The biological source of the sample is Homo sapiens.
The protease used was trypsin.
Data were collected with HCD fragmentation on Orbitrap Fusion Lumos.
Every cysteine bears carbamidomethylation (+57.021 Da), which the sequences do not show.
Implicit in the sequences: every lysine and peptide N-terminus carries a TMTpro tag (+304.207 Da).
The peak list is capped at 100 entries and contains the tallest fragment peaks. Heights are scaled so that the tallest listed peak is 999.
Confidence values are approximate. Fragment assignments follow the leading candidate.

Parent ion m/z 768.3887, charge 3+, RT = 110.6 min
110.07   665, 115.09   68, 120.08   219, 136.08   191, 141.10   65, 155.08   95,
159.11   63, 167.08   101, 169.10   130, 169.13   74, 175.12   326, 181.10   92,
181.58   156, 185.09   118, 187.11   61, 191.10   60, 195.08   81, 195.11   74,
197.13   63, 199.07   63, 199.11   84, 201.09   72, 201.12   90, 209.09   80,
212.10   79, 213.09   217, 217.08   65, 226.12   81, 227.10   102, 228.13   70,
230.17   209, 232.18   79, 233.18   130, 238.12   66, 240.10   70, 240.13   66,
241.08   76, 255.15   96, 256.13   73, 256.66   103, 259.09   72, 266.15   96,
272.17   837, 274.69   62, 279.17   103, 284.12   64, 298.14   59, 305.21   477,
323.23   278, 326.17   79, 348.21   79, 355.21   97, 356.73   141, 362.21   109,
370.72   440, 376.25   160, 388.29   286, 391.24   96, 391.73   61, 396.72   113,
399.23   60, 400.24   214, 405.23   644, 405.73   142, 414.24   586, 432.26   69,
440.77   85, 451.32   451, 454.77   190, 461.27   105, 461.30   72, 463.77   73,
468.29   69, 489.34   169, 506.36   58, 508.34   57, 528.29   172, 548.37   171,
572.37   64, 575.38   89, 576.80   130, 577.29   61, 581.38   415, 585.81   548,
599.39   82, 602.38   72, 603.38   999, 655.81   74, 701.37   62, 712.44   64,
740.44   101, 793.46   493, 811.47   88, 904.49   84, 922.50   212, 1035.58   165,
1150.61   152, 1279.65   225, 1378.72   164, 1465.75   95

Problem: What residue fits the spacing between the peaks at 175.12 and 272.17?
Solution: A gap of 97.05 fits proline (P), residue mass 97.05.

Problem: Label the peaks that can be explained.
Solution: imm H = 110.07; internal SV-CO = 159.11; internal SV-H2O = 169.10; y(1) = 175.12; internal PD-CO = 185.09; internal SV = 187.11; internal EP-CO = 199.11; internal EP-H2O = 209.09; internal PD = 213.09; internal EP = 227.10; internal LN = 228.13; y(2)-NH3 = 255.15; y(2) = 272.17; whole tag = 305.21; internal PDL = 326.17; y(3)-H3PO4 = 355.21; b(4)-NH3 2+ = 362.21; b(4) 2+ = 370.72; b(1) = 376.25; b(5)-H2O 2+ = 405.23; b(5)-NH3 2+ = 405.73; b(5) 2+ = 414.24; b(6)-H2O 2+ = 454.77; b(6) 2+ = 463.77; y(4)-H3PO4 = 468.29; b(2) = 489.34; b(7) 2+ = 528.29; a(3) = 575.38; b(8)-H2O 2+ = 576.80; b(8)-NH3 2+ = 577.29; y(5)-H3PO4 = 581.38; b(8) 2+ = 585.81; b(3) = 603.38; a(4) = 712.44; b(4) = 740.44; y(7)-H3PO4 = 793.46; y(8)-H3PO4 = 922.50; y(9)-H3PO4 = 1035.58; y(10)-H3PO4 = 1150.61; y(11)-H3PO4 = 1279.65; y(12)-H3PO4 = 1378.72; y(13)-H3PO4 = 1465.75

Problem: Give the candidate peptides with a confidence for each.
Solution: ALNHSVEDIEPDLLT[Phospho]PR
Confidence: confident, 99%

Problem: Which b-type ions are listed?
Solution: b1, b2, b3, b4, b5, b6, b7 and b8.

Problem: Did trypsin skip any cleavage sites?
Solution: There are none.

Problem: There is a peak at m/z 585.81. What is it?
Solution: The peak at m/z 585.81 is assigned to b(8) 2+, which represents the first 8 residues (ALNHSVED), charge 2+.

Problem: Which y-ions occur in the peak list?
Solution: y1 and y2.